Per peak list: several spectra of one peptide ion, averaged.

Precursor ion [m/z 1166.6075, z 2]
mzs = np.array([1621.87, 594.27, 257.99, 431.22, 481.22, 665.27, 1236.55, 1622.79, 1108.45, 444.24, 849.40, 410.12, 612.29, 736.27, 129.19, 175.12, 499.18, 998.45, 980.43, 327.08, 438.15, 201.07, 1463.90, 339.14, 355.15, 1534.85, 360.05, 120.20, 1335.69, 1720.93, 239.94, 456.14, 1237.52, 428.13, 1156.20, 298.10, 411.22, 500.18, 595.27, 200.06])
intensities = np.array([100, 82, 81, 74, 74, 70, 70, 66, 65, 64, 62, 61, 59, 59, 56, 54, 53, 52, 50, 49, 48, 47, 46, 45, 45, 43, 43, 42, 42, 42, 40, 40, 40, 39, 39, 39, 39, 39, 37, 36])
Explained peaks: 175.12 [y1 +R], 360.05 [y3 +AN], 431.22 [y4 +A], 594.27 [y5 +Y], 665.27 [y6 +A], 736.27 [y7 +A], 849.40 [y8 +L], 980.43 [y9 +M], 1108.45 [y10 +Q], 1236.55 [y11 +Q], 1335.69 [y12 +V], 1534.85 [y14 +AQ], 1621.87 [y15 +S], 1720.93 [y16 +V], 257.99 [b2 +EQ], 428.13 [b4 +VA], 499.18 [b5 +A], 612.29 [b6 +L], 239.94 [b2-H2O], 339.14 [b3-H2O], 410.12 [b4-H2O], 481.22 [b5-H2O], 595.27 [y5 M+1], 1237.52 [y11 M+1], 1622.79 [y15 M+1]
Match: EQVAALVSAQVQQMLAAYAANR
Probability correct: 0.99
PTMs: none
Chemical formula: C100H166N30O32S
Backbone bonds with an ion: 17 of 21

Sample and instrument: Sample species: Zea mays. MS/MS fragmentation: HCD. MS2 resolution: low (0.5 m/z tolerance).